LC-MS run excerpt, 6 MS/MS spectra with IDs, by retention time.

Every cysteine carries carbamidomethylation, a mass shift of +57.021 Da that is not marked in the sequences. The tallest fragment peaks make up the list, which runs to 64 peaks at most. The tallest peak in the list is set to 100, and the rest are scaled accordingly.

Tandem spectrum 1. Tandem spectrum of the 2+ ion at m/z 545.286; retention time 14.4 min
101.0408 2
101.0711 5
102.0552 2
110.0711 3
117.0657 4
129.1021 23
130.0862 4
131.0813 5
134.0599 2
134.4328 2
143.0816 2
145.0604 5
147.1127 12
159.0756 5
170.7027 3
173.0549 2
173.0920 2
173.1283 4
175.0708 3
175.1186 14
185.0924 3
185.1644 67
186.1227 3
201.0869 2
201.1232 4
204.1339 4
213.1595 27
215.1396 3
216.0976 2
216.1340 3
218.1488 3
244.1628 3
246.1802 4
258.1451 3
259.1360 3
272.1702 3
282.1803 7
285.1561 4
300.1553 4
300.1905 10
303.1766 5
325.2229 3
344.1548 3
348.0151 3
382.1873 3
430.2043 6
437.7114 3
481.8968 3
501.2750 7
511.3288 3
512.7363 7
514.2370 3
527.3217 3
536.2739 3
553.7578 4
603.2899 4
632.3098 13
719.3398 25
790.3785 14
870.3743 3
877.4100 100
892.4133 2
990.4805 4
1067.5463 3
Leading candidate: VLSASSNQGAR [99%]
Chemical formula: C43H76N16O17
Calculated mass: 1088.5574 Da
Cleavages seen: 6 of 10
Marked peaks:
101.0408 2 ?
101.0711 5 imm(Q)
102.0552 2 ?
110.0711 3 ?
117.0657 4 ?
129.1021 23 ?
130.0862 4 ?
131.0813 5 int SA-CO
134.0599 2 ?
134.4328 2 ?
143.0816 2 ?
145.0604 5 ?
147.1127 12 ?
159.0756 5 int SA
170.7027 3 ?
173.0549 2 ?
173.0920 2 ?
173.1283 4 int LS-CO
175.0708 3 int SS
175.1186 14 y1
185.0924 3 ?
185.1644 67 a2
186.1227 3 ?
201.0869 2 ?
201.1232 4 int LS
204.1339 4 ?
213.1595 27 b2
215.1396 3 ?
216.0976 2 ?
216.1340 3 ?
218.1488 3 ?
244.1628 3 ?
246.1802 4 ?
258.1451 3 ?
259.1360 3 ?
272.1702 3 ?
282.1803 7 b3-H2O
285.1561 4 ?
300.1553 4 ?
300.1905 10 b3
303.1766 5 y3
325.2229 3 ?
344.1548 3 ?
348.0151 3 ?
382.1873 3 ?
430.2043 6 y9-H2O++
437.7114 3 ?
481.8968 3 ?
501.2750 7 ?
511.3288 3 ?
512.7363 7 ?
514.2370 3 ?
527.3217 3 ?
536.2739 3 precursor-H2O++
553.7578 4 ?
603.2899 4 ?
632.3098 13 y6
719.3398 25 y7
790.3785 14 y8
870.3743 3 ?
877.4100 100 y9
892.4133 2 ?
990.4805 4 ?
1067.5463 3 ?

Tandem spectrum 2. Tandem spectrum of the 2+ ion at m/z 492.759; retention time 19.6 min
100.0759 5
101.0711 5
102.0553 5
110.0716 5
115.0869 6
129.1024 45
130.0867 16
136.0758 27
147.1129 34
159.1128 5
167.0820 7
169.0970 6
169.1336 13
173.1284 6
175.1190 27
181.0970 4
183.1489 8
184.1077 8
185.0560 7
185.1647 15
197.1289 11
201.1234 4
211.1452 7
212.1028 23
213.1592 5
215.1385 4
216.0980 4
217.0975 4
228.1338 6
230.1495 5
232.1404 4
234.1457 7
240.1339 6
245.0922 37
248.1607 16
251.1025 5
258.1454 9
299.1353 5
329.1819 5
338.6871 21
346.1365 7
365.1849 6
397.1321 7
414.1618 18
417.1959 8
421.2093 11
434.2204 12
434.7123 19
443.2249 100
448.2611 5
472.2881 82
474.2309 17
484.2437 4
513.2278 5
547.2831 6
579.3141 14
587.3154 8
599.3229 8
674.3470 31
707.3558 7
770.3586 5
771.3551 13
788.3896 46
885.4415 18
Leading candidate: VPNSDPTVR [99%]
Chemical formula: C41H69N13O15
Calculated mass: 983.5036 Da
Cleavages seen: 6 of 8
Marked peaks:
100.0759 5 ?
101.0711 5 ?
102.0553 5 ?
110.0716 5 ?
115.0869 6 ?
129.1024 45 ?
130.0867 16 ?
136.0758 27 ?
147.1129 34 ?
159.1128 5 ?
167.0820 7 ?
169.0970 6 ?
169.1336 13 a2
173.1284 6 int TV-CO
175.1190 27 y1
181.0970 4 ?
183.1489 8 ?
184.1077 8 int PN-CO
185.0560 7 ?
185.1647 15 ?
197.1289 11 b2
201.1234 4 int TV
211.1452 7 ?
212.1028 23 int PN
213.1592 5 ?
215.1385 4 ?
216.0980 4 ?
217.0975 4 ?
228.1338 6 y4-NH3++
230.1495 5 ?
232.1404 4 ?
234.1457 7 ?
240.1339 6 ?
245.0922 37 ?
248.1607 16 ?
251.1025 5 ?
258.1454 9 ?
299.1353 5 int PNS
329.1819 5 ?
338.6871 21 ?
346.1365 7 ?
365.1849 6 ?
397.1321 7 ?
414.1618 18 int PNSD
417.1959 8 ?
421.2093 11 ?
434.2204 12 y8-H2O++
434.7123 19 y8-NH3++
443.2249 100 y8++
448.2611 5 ?
472.2881 82 y4
474.2309 17 ?
484.2437 4 precursor-NH3++
513.2278 5 b5
547.2831 6 ?
579.3141 14 ?
587.3154 8 y5
599.3229 8 ?
674.3470 31 y6
707.3558 7 ?
770.3586 5 ?
771.3551 13 ?
788.3896 46 y7
885.4415 18 y8

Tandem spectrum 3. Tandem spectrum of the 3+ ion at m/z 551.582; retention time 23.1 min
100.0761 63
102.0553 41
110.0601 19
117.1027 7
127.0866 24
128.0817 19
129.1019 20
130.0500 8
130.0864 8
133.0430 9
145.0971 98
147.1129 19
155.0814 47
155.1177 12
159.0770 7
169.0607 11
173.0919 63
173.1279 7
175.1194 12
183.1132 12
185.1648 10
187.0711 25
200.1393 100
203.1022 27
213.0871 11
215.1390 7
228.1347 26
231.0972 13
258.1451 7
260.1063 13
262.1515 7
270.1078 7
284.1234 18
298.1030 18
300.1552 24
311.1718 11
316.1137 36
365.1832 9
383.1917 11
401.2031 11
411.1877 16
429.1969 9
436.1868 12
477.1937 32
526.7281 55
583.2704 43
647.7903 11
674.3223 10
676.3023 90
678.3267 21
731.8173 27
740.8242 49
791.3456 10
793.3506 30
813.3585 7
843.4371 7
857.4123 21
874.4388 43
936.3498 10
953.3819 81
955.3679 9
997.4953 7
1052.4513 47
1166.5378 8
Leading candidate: ATEGEIVCDKNCEK [99%]
Chemical formula: C65H109N19O27S2
Calculated mass: 1651.7182 Da
Cleavages seen: 11 of 13
Marked peaks:
100.0761 63 ?
102.0553 41 imm(E)
110.0601 19 ?
117.1027 7 ?
127.0866 24 ?
128.0817 19 ?
129.1019 20 y1-H2O
130.0500 8 ?
130.0864 8 y1-NH3
133.0430 9 imm(C(cam))
145.0971 98 a2
147.1129 19 y1
155.0814 47 b2-H2O
155.1177 12 ?
159.0770 7 int EG-CO
169.0607 11 int EG-H2O
173.0919 63 b2
173.1279 7 ?
175.1194 12 ?
183.1132 12 ?
185.1648 10 ?
187.0711 25 int EG
200.1393 100 ?
203.1022 27 int TE-CO
213.0871 11 int TE-H2O
215.1390 7 ?
228.1347 26 ?
231.0972 13 int TE
258.1451 7 y2-H2O
260.1063 13 int VC
262.1515 7 ?
270.1078 7 ?
284.1234 18 b3-H2O
298.1030 18 int EGE-H2O
300.1552 24 int GEI
311.1718 11 ?
316.1137 36 int EGE
365.1832 9 ?
383.1917 11 ?
401.2031 11 ?
411.1877 16 ?
429.1969 9 int EGEI
436.1868 12 y3
477.1937 32 y7++
526.7281 55 y8++
583.2704 43 y9++
647.7903 11 y10++
674.3223 10 ?
676.3023 90 y11++
678.3267 21 y5
731.8173 27 y12-H2O++
740.8242 49 y12++
791.3456 10 y13++
793.3506 30 y6
813.3585 7 ?
843.4371 7 ?
857.4123 21 ?
874.4388 43 ?
936.3498 10 y7-NH3
953.3819 81 y7
955.3679 9 ?
997.4953 7 ?
1052.4513 47 y8
1166.5378 8 ?

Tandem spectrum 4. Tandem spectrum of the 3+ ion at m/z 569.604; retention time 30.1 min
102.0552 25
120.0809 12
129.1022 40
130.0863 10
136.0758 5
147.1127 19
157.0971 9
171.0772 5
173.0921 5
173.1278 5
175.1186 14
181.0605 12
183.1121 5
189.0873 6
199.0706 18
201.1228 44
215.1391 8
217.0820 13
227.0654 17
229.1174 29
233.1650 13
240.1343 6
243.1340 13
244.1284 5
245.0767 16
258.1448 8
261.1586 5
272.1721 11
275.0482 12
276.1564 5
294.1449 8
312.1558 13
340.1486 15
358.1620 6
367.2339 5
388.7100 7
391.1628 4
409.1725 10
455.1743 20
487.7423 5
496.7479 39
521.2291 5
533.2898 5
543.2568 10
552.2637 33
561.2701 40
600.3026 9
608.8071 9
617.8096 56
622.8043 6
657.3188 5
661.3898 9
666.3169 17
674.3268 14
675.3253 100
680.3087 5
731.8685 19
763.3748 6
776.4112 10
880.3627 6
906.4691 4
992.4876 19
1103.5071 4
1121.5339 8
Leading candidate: EDLDLESEDKEKEK [99%]
Chemical formula: C70H115N17O32
Calculated mass: 1705.7894 Da
Cleavages seen: 10 of 13
Marked peaks:
102.0552 25 a1
120.0809 12 ?
129.1022 40 y1-H2O
130.0863 10 y1-NH3
136.0758 5 ?
147.1127 19 y1
157.0971 9 ?
171.0772 5 ?
173.0921 5 ?
173.1278 5 ?
175.1186 14 ?
181.0605 12 ?
183.1121 5 ?
189.0873 6 ?
199.0706 18 ?
201.1228 44 int DL-CO
215.1391 8 int LE-CO
217.0820 13 a2
227.0654 17 b2-H2O
229.1174 29 int DL
233.1650 13 ?
240.1343 6 ?
243.1340 13 int LE
244.1284 5 int DK
245.0767 16 b2
258.1448 8 y2-H2O
261.1586 5 ?
272.1721 11 ?
275.0482 12 ?
276.1564 5 y2
294.1449 8 ?
312.1558 13 ?
340.1486 15 b3-H2O
358.1620 6 b3
367.2339 5 ?
388.7100 7 y6++
391.1628 4 ?
409.1725 10 ?
455.1743 20 b4-H2O
487.7423 5 y8-H2O++
496.7479 39 y8++
521.2291 5 ?
533.2898 5 y4
543.2568 10 ?
552.2637 33 y9-H2O++
561.2701 40 y9++
600.3026 9 ?
608.8071 9 y10-H2O++
617.8096 56 y10++
622.8043 6 ?
657.3188 5 ?
661.3898 9 y5
666.3169 17 y11-H2O++
674.3268 14 ?
675.3253 100 y11++
680.3087 5 ?
731.8685 19 y12++
763.3748 6 ?
776.4112 10 y6
880.3627 6 ?
906.4691 4 ?
992.4876 19 y8
1103.5071 4 y9-H2O
1121.5339 8 y9

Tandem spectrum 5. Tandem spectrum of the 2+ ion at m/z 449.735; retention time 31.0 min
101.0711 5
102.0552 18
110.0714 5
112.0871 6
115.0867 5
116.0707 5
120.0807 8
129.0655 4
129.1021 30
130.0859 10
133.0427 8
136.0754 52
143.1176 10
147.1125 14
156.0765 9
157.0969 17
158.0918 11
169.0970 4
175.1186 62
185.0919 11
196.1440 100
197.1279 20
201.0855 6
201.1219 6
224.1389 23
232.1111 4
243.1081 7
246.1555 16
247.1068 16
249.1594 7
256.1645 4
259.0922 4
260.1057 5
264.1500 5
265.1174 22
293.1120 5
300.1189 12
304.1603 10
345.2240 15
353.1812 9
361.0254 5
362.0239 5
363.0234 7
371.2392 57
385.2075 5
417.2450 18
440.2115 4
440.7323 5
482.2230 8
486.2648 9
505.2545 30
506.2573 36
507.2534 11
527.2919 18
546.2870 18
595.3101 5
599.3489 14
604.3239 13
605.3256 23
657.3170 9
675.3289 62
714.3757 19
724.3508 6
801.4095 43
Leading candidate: PSDIDPVR [90%]
Chemical formula: C38H63N11O14
Calculated mass: 897.4556 Da
Cleavages seen: 6 of 7
Marked peaks:
101.0711 5 ?
102.0552 18 ?
110.0714 5 ?
112.0871 6 imm(R-NH3)
115.0867 5 ?
116.0707 5 ?
120.0807 8 ?
129.0655 4 ?
129.1021 30 ?
130.0859 10 ?
133.0427 8 ?
136.0754 52 ?
143.1176 10 ?
147.1125 14 ?
156.0765 9 ?
157.0969 17 a2
158.0918 11 y1-NH3
169.0970 4 ?
175.1186 62 y1
185.0919 11 b2
196.1440 100 ?
197.1279 20 ?
201.0855 6 ?
201.1219 6 ?
224.1389 23 ?
232.1111 4 ?
243.1081 7 ?
246.1555 16 ?
247.1068 16 ?
249.1594 7 ?
256.1645 4 ?
259.0922 4 ?
260.1057 5 ?
264.1500 5 ?
265.1174 22 ?
293.1120 5 ?
300.1189 12 b3
304.1603 10 ?
345.2240 15 ?
353.1812 9 ?
361.0254 5 ?
362.0239 5 ?
363.0234 7 ?
371.2392 57 y3
385.2075 5 ?
417.2450 18 ?
440.2115 4 ?
440.7323 5 precursor-H2O++
482.2230 8 ?
486.2648 9 y4
505.2545 30 ?
506.2573 36 ?
507.2534 11 ?
527.2919 18 ?
546.2870 18 ?
595.3101 5 ?
599.3489 14 y5
604.3239 13 ?
605.3256 23 ?
657.3170 9 ?
675.3289 62 ?
714.3757 19 y6
724.3508 6 b7
801.4095 43 y7
Apparently also in the isolation window: (-17.03)-QQLEIER (2+), giving y2 304.1603, b3 353.1812, y3 417.2450, b4 482.2230, y4 546.2870, b5 595.3101

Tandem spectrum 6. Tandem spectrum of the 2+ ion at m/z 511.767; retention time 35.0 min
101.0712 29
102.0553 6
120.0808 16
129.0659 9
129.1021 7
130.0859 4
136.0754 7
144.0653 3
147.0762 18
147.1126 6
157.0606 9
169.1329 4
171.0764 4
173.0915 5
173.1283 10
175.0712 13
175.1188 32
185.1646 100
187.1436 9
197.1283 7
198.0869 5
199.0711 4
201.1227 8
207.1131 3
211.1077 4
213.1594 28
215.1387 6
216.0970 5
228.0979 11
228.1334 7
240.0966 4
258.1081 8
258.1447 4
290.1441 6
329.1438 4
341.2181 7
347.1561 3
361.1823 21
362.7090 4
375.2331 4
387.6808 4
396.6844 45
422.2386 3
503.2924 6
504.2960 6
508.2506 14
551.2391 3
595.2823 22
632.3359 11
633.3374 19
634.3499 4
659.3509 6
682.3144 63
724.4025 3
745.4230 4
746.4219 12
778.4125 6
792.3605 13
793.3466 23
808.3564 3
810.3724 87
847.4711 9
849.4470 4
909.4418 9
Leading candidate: LVQSSFADR [99%]
Chemical formula: C44H71N13O15
Calculated mass: 1021.5193 Da
Cleavages seen: 8 of 8
Marked peaks:
101.0712 29 imm(Q)
102.0553 6 ?
120.0808 16 imm(F)
129.0659 9 ?
129.1021 7 ?
130.0859 4 ?
136.0754 7 ?
144.0653 3 ?
147.0762 18 int SS-CO
147.1126 6 ?
157.0606 9 int SS-H2O
169.1329 4 ?
171.0764 4 ?
173.0915 5 ?
173.1283 10 ?
175.0712 13 int SS
175.1188 32 y1
185.1646 100 a2
187.1436 9 ?
197.1283 7 ?
198.0869 5 int QS-H2O
199.0711 4 ?
201.1227 8 ?
207.1131 3 ?
211.1077 4 ?
213.1594 28 b2
215.1387 6 ?
216.0970 5 int QS
228.0979 11 ?
228.1334 7 int VQ
240.0966 4 ?
258.1081 8 ?
258.1447 4 ?
290.1441 6 y2
329.1438 4 ?
341.2181 7 b3
347.1561 3 ?
361.1823 21 y3
362.7090 4 ?
375.2331 4 ?
387.6808 4 ?
396.6844 45 y7-H2O++
422.2386 3 ?
503.2924 6 ?
504.2960 6 ?
508.2506 14 y4
551.2391 3 ?
595.2823 22 y5
632.3359 11 ?
633.3374 19 ?
634.3499 4 ?
659.3509 6 ?
682.3144 63 y6
724.4025 3 ?
745.4230 4 ?
746.4219 12 ?
778.4125 6 ?
792.3605 13 y7-H2O
793.3466 23 y7-NH3
808.3564 3 ?
810.3724 87 y7
847.4711 9 ?
849.4470 4 ?
909.4418 9 y8

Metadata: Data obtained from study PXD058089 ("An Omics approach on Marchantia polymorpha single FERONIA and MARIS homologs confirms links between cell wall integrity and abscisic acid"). Derived from Marchantia polymorpha. Sample details: run type: fraction series; material: thallus with rhizoids; pooled conditions: Tak-1, Tak-2, Mpfer-1, Mpmri-1; extract: strong cation exchange fractionation; fraction: SCX fraction 5. Enzyme used for proteolysis: trypsin. Acquired on Q Exactive Plus with HCD.